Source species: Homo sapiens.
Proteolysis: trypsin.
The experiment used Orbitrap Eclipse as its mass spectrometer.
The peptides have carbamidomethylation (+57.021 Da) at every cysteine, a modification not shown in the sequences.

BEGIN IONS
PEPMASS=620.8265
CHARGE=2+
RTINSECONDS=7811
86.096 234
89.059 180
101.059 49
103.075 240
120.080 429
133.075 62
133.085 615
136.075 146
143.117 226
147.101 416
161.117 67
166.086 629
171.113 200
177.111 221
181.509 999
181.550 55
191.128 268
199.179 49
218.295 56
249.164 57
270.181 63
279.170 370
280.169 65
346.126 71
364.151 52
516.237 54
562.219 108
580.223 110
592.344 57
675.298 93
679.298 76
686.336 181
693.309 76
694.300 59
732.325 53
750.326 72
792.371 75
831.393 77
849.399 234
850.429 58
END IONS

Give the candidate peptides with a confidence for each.
GIVSEEAYILF
Estimated confidence: secure, 99%

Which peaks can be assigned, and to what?
y1 = 166.09 | immonium F = 120.08 | y2 = 279.17 | immonium L/I = 86.10 | b8 = 849.40 | a2 = 143.12 | b2 = 171.11 | b7 = 686.34 | immonium Y = 136.08 | b8-H2O = 831.39 | SEE internal = 346.13 | b3 = 270.18 | EAY internal = 364.15

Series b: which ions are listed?
b2, b3, b7 and b8.

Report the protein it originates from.
Exosome complex exonuclease RRP44 (DIS3, Q9Y2L1), residues 844 to 854.

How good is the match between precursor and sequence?
theoretical_mz=620.8266; error=-0.2 ppm.